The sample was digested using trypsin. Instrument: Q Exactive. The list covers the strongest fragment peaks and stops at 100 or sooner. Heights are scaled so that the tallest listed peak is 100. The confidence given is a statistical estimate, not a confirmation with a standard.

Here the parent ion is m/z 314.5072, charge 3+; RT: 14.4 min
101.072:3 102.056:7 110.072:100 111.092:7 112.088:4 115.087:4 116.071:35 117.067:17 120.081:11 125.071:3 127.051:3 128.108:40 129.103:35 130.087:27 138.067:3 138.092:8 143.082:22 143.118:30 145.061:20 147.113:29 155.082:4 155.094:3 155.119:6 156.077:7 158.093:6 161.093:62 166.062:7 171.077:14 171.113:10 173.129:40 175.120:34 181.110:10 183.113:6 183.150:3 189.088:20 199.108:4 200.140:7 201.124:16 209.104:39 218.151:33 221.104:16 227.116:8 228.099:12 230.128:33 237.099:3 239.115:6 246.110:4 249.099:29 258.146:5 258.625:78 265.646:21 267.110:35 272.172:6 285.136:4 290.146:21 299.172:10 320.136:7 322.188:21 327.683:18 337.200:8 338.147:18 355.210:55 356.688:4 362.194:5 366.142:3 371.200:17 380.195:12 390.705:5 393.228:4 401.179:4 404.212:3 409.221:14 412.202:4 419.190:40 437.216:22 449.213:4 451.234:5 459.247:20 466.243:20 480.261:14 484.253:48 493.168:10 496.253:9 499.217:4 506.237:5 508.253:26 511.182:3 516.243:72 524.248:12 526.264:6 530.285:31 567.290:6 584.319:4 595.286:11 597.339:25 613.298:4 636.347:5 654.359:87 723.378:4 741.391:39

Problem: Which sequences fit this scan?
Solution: VTSGLEHAK [confident, 99%]

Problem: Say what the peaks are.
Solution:
110.072: immonium H
654.359: y6
355.210: y3
484.253: y4
173.129: a2
741.391: y7
129.103: y1-18
218.151: y2
147.113: y1
130.087: y1-17
597.339: y5
437.216: internal GLEH
466.243: y4-18
327.683: y6(2+)
338.147: internal EHA
371.200: y7(2+)
201.124: b2
380.195: internal LEH
228.099: internal TSG-18
299.172: y5(2+)
337.200: y3-18
102.056: immonium E
320.136: internal EHA-18
200.140: y2-18
183.113: b2-18
258.146: internal SGL
362.194: y7-18(2+)
636.347: y6-18
451.234: internal LEHA
246.110: internal TSG
723.378: y7-18

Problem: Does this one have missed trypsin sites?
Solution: Count: 0.

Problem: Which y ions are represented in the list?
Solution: y1, y2, y3, y4, y5, y6 and y7.

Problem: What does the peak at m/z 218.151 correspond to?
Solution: For m/z 218.151, the assignment is y2: the last 2 residues (AK), charge 1+.